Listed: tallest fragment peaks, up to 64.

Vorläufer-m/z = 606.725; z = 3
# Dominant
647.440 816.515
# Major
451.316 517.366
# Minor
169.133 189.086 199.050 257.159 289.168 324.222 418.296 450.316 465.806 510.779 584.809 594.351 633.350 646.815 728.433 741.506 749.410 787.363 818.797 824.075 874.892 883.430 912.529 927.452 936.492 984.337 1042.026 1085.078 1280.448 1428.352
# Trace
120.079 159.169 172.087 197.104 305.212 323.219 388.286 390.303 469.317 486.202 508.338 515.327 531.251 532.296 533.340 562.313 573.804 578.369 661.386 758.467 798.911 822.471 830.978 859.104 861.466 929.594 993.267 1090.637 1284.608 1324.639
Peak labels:
451.32: y1+
647.44: y3+
324.22: y3++
418.30: b1+
517.37: b2+
816.52: b5+
929.59: b6+
758.47: y4-H2O+
390.30: a1+
305.21: tag ion
Candidate peptides: {"(tmtpro)-LVLADLLEPVK(tmtpro)": "near certain, 99%"}
Chemical formula: C73[13C]14H150N14[15N]4O22
Intensity explained: 35%
Backbone bonds with an ion: 6 of 10
From protein: U3 small nucleolar RNA-associated protein 14 homolog A (UTP14A, Q9BVJ6)
Position in protein: 85-95
Taxon: Homo sapiens
Neutral mass: 1817.153 Da
Stretches of unproven order: L3-D5, L7-E8, P9-V10

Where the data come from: This sample is of Homo sapiens origin. Digested with trypsin. Precursors were fragmented using HCD; instrument: Orbitrap Astral.